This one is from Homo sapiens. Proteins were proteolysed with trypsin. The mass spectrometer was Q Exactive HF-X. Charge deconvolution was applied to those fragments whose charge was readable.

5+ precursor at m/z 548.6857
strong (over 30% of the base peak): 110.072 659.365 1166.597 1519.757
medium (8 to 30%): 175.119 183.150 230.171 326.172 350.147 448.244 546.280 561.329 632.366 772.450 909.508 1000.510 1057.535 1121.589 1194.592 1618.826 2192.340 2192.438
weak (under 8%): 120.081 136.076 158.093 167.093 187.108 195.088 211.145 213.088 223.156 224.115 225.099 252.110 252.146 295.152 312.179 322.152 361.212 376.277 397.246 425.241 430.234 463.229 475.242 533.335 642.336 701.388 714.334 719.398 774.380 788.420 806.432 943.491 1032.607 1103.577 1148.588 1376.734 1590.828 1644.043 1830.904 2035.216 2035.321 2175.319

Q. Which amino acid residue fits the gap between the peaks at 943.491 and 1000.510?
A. The difference is 57.019, which corresponds to glycine (G), residue mass 57.021.

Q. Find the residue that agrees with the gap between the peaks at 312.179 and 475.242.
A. Between the peaks lies a gap of 163.063, matching tyrosine (Y), for which the residue mass is 163.063.

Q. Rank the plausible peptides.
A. (+229.16)-MSIASSHGGHPLDVPDHIIAYHR
How sure: 0.99

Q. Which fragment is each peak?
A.
m/z 110.072: H immonium
m/z 136.076: Y immonium
m/z 158.093: y1-17
m/z 167.093: int HG-28
m/z 175.119: y1
m/z 183.150: int PL-28
m/z 195.088: int HG
m/z 211.145: int PL
m/z 213.088: int PD
m/z 225.099: int SH
m/z 230.171: tag ion
m/z 252.110: int HGG
m/z 295.152: y2-17
m/z 312.179: y2
m/z 326.172: int PLD
m/z 350.147: int PDH
m/z 361.212: b1
m/z 425.241: int PLDV
m/z 430.234: b2-18
m/z 448.244: b2
m/z 463.229: int HPLD
m/z 475.242: y3
m/z 533.335: a3
m/z 546.280: y4
m/z 561.329: b3
m/z 632.366: b4
m/z 642.336: y5-17
m/z 659.365: y5
m/z 701.388: b5-18
m/z 719.398: b5
m/z 772.450: y6
m/z 788.420: b6-18
m/z 806.432: b6
m/z 909.508: y7
m/z 943.491: b7
m/z 1000.510: b8
m/z 1057.535: b9
m/z 1103.577: y9-18
m/z 1121.589: y9
m/z 1166.597: a10
m/z 1194.592: b10
m/z 1519.757: b13
m/z 1590.828: a14
m/z 1618.826: b14
m/z 1830.904: b16